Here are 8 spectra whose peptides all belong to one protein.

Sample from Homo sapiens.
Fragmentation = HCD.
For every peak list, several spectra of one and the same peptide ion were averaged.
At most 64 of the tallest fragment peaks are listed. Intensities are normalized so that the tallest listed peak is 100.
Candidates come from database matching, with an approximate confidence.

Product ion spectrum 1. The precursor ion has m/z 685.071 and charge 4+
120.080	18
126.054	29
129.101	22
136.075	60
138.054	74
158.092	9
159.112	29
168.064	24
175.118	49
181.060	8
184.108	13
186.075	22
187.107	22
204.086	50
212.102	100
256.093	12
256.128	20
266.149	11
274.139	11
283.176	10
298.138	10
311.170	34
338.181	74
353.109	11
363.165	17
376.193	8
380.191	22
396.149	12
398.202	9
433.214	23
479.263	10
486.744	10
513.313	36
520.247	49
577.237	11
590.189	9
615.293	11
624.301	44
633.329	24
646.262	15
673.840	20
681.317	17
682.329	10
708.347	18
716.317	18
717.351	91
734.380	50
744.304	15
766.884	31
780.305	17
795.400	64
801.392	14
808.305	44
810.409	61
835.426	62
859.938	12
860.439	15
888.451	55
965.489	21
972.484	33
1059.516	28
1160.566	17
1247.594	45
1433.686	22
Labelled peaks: 158.092 y1-NH3, 159.112 internal VS-CO, 175.118 y1, 184.108 internal PN-CO, 187.107 internal VS, 212.102 internal PN, 256.128 internal SVS-H2O, 274.139 internal SVS, 311.170 internal PNV, 376.193 y4, 398.202 internal PNVS, 433.214 y5, 486.744 y10^2+, 520.247 y6, 577.237 b5, 615.293 y13-H2O^2+, 624.301 y13^2+, 633.329 y7, 673.840 y14^2+, 708.347 y15-H2O^2+, 717.351 y15^2+, 734.380 y8, 744.304 b7-CH4SO, 766.884 y16^2+, 780.305 a7, 801.392 y17-H2O^2+, 808.305 b7, 810.409 y17^2+, 835.426 y9, 859.938 y18^2+, 860.439 y18^2+ M+1, 965.489 y20^2+, 972.484 y10, 1059.516 y11, 1160.566 y12, 1247.594 y13, 1433.686 y15
Call: RM[Oxidation]SGEC[Carbamidomethyl]APNVSVSVSTSHTTISGGGSR, probability 99%

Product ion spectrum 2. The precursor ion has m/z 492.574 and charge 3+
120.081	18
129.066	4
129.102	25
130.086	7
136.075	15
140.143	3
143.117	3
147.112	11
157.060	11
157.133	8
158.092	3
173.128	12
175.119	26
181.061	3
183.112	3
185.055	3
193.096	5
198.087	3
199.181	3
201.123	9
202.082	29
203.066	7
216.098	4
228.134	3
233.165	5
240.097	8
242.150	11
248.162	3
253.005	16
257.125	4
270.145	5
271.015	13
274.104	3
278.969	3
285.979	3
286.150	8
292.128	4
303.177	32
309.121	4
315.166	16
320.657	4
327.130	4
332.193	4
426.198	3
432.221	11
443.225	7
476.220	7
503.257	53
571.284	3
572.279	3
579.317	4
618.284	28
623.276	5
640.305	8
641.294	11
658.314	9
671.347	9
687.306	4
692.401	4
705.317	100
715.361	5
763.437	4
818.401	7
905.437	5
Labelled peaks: 158.092 y1-NH3, 173.128 internal SI-CO, 175.119 y1, 183.112 internal SI-H2O, 185.055 b2-NH3, 198.087 internal QS-H2O, 201.123 internal SI, 202.082 b2, 203.066 internal SD, 216.098 internal QS, 228.134 internal NL, 242.150 internal LQ, 257.125 internal QQ, 274.104 internal SDA, 286.150 y2-NH3, 303.177 y2, 315.166 b3, 426.198 b4-NH3, 432.221 y3, 443.225 b4, 503.257 y4, 571.284 b5, 572.279 y10-H2O^2+, 618.284 y5, 640.305 b6-H2O, 641.294 b6-NH3, 658.314 b6, 687.306 y6-H2O, 705.317 y6, 818.401 y7, 905.437 y8
Call: SNLQQSISDAEQR, probability 99%

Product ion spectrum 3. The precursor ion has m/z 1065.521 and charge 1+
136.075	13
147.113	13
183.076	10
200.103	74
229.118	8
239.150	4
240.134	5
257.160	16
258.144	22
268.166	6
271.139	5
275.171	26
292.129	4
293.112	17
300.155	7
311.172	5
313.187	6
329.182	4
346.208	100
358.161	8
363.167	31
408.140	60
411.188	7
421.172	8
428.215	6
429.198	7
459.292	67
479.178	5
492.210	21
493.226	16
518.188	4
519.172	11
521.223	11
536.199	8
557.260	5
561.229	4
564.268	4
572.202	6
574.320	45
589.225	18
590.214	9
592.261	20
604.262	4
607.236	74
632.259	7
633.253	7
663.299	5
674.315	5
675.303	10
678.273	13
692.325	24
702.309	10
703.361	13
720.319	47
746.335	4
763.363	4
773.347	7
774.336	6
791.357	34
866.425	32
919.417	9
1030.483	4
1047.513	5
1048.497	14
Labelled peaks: 136.075 immonium Y, 147.113 y1, 200.103 b2, 229.118 internal DI, 257.160 y2-H2O, 275.171 y2, 292.129 internal QY, 293.112 internal YE, 300.155 internal DIA, 313.187 internal IAQ, 346.208 y3, 358.161 internal EDI, 363.167 b3, 408.140 internal YED, 421.172 internal QYE, 428.215 internal DIAQ, 429.198 internal EDIA, 459.292 y4, 492.210 b4, 521.223 internal YEDI, 536.199 internal QYED, 574.320 y5, 589.225 b5-H2O, 590.214 b5-NH3, 607.236 b5, 692.325 a6, 702.309 b6-H2O, 703.361 y6, 720.319 b6, 763.363 a7, 773.347 b7-H2O, 774.336 b7-NH3, 791.357 b7, 866.425 y7, 919.417 b8, 1047.513 prec-H2O, 1048.497 prec-NH3
Call: AQYEDIAQK, probability 99%

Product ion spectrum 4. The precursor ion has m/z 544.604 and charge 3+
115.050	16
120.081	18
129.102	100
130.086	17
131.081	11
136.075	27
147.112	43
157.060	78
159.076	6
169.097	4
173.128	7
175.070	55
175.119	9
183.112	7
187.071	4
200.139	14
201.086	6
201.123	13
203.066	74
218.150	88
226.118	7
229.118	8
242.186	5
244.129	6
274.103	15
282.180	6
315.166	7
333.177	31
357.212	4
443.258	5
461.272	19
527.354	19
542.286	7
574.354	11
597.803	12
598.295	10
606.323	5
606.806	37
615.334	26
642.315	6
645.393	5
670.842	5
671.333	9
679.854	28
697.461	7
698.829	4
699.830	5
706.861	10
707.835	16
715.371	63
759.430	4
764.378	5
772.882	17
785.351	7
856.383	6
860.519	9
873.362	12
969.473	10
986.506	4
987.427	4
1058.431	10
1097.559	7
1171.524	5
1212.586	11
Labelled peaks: 129.102 y1-H2O, 130.086 y1-NH3, 147.112 y1, 159.076 internal DA-CO, 175.070 a2, 187.071 internal DA, 200.139 y2-H2O, 201.086 internal AE, 201.123 y2-NH3, 203.066 b2, 218.150 y2, 242.186 internal LK, 244.129 internal KD, 274.103 b3, 315.166 y3-H2O, 333.177 y3, 357.212 internal LKD, 443.258 y4-H2O, 461.272 y4, 574.354 y5, 606.323 y11-H2O^2+, 615.334 y11^2+, 645.393 y6, 670.842 y12-H2O^2+, 671.333 y12-NH3^2+, 679.854 y12^2+, 698.829 b13-H2O^2+, 706.861 y13-NH3^2+, 707.835 b13^2+, 715.371 y13^2+, 759.430 y7, 764.378 y14-NH3^2+, 772.882 y14^2+, 873.362 b8, 1058.431 b10, 1171.524 b11
Call: SDAEQRGENALKDAK, probability 99%

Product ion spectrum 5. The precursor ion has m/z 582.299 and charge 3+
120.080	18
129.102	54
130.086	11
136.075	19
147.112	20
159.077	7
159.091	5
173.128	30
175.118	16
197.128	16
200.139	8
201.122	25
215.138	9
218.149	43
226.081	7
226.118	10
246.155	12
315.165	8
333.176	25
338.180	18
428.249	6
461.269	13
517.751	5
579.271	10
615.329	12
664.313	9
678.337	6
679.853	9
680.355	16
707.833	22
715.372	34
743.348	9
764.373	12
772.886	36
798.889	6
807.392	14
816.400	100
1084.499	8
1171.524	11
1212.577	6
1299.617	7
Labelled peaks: 129.102 y1-H2O, 130.086 y1-NH3, 147.112 y1, 173.128 a2, 200.139 y2-H2O, 201.122 b2, 218.149 y2, 315.165 y3-H2O, 333.176 y3, 428.249 internal ALKD, 461.269 y4, 615.329 y11^2+, 679.853 y12^2+, 715.372 y13^2+, 764.373 b14^2+, 772.886 y14^2+, 807.392 y15-H2O^2+, 816.400 y15^2+, 1171.524 b11
Call: ISDAEQRGENALKDAK, probability 99%

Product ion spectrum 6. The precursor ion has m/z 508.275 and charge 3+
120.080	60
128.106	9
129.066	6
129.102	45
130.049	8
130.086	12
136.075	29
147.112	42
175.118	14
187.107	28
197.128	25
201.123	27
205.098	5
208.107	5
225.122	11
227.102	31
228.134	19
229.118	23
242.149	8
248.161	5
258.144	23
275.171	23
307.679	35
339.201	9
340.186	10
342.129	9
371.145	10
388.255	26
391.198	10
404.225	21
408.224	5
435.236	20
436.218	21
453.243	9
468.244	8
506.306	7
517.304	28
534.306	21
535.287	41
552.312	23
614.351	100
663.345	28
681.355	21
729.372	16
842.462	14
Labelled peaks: 129.102 y1-H2O, 130.086 y1-NH3, 147.112 y1, 201.123 internal VE-CO, 208.107 b2-H2O, 227.102 internal PE, 228.134 internal LN, 229.118 internal VE, 242.149 internal IQ, 258.144 y2-NH3, 275.171 y2, 307.679 y5^2+, 339.201 b3, 340.186 internal PEI, 342.129 internal DPE, 388.255 y3, 435.236 b4-H2O, 436.218 b4-NH3, 453.243 b4, 468.244 internal PEIQ, 517.304 y4, 534.306 b5-H2O, 535.287 b5-NH3, 552.312 b5, 614.351 y5, 663.345 b6-H2O, 681.355 b6, 729.372 y6, 842.462 y7
Call: QPLNVEIDPEIQK, probability 99%

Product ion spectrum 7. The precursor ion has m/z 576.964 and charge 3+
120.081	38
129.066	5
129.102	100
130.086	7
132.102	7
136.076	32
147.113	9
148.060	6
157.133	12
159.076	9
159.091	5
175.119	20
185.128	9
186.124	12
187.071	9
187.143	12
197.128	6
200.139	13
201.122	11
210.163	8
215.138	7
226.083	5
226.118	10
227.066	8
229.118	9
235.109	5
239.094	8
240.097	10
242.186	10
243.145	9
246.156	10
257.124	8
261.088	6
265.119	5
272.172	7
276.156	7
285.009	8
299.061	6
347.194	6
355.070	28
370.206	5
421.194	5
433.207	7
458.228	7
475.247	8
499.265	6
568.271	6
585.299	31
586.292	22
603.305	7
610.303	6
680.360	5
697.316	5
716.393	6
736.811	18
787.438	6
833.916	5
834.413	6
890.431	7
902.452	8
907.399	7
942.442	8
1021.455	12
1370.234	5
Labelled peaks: 148.060 y1, 226.118 b2-NH3, 229.118 y4-H2O^2+, 243.145 b2, 276.156 y2, 347.194 y3, 370.206 internal LQQ, 458.228 y4-NH3, 475.247 y4, 568.271 b5-NH3, 585.299 b5, 586.292 y5-NH3, 603.305 y5, 680.360 b6-H2O, 716.393 y6, 787.438 y7, 902.452 y8, 942.442 b8
Call: NKLNDLEDALQQAKE, probability 99%

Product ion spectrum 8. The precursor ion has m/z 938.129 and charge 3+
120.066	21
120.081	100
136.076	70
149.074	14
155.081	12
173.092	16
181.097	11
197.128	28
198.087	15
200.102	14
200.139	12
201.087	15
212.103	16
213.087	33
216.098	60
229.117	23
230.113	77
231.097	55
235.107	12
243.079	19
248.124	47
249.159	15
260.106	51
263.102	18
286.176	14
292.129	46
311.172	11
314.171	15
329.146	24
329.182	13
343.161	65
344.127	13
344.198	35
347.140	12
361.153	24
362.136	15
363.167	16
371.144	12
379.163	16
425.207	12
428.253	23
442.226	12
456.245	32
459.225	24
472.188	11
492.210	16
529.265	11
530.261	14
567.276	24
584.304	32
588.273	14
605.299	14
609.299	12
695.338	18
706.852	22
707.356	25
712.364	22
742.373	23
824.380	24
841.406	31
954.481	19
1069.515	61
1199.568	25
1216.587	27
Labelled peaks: 120.066 y1, 120.081 immonium F, 136.076 immonium Y, 155.081 internal TA-H2O, 173.092 internal TA, 198.087 internal SQ-H2O, 200.102 internal QA, 201.087 internal AE, 216.098 internal SQ, 229.117 b2, 230.113 y2-H2O, 231.097 y2-NH3, 235.107 internal DF-CO, 248.124 y2, 260.106 internal QM, 263.102 internal DF, 286.176 internal LTA, 292.129 internal YQ, 311.172 internal LSQ-H2O, 314.171 internal AEL, 329.146 internal QAE, 329.182 internal LSQ, 343.161 b3, 347.140 internal SQM, 361.153 y3-H2O, 362.136 y3-NH3, 363.167 internal YQA, 379.163 y3, 428.253 a4, 442.226 internal QAEL, 456.245 b4, 492.210 internal YQAE, 567.276 b5-NH3, 584.304 b5, 695.338 b6-NH3, 712.364 b6, 824.380 b7-NH3, 841.406 b7, 954.481 b8, 1069.515 b9, 1199.568 b10-NH3, 1216.587 b10
Call: LDNLQQEIDFLTALYQAELSQMQT, probability 99%

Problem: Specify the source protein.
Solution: Keratin, type II cytoskeletal 1 (KRT1, P04264).

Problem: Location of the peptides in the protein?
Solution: QPLNVEIDPEIQK (163-175), LDNLQQEIDFLTALYQAELSQMQT (305-328), AQYEDIAQK (356-364), SNLQQSISDAEQR (420-432), ISDAEQRGENALKDAK (426-441), SDAEQRGENALKDAK (427-441), NKLNDLEDALQQAKE (442-456), RMSGECAPNVSVSVSTSHTTISGGGSR (492-518).

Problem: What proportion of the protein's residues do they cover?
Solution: Covered residues: 110/644 (17%).